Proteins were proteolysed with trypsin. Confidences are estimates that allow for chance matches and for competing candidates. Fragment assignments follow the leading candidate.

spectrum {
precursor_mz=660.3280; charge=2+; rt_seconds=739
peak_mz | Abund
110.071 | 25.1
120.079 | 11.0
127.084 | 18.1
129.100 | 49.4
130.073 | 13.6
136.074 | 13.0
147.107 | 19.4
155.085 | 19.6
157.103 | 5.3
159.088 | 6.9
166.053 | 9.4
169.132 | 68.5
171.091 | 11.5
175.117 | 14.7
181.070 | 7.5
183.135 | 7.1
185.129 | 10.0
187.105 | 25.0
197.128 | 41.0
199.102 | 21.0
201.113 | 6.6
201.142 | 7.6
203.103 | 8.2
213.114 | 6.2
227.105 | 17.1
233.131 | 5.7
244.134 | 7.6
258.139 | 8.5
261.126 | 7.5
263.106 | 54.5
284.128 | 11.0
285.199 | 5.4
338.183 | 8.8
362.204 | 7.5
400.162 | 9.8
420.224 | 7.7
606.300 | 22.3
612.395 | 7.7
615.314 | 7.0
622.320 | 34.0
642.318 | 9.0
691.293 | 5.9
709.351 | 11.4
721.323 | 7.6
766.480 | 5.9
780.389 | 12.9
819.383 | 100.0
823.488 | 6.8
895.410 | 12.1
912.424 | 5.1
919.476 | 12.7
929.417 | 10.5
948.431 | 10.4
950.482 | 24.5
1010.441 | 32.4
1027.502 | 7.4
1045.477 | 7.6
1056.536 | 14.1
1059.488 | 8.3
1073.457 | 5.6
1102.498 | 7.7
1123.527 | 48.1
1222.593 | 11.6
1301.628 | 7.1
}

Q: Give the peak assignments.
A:
ion	m/z
Y immonium	136.074
a2	169.132
b2	197.128
y3	362.204
y5	622.320
y6	709.351
y7	780.389
y8	895.410
y9	1010.441
b10	1045.477
y10	1123.527
y11	1222.593

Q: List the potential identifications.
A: PVIDDASPYSQK - 0.99

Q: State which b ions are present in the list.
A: b2 and b10.

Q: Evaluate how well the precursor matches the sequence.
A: Against the calculated m/z of 660.3275, the error is +0.7 ppm.

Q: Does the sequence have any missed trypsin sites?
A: The peptide contains none.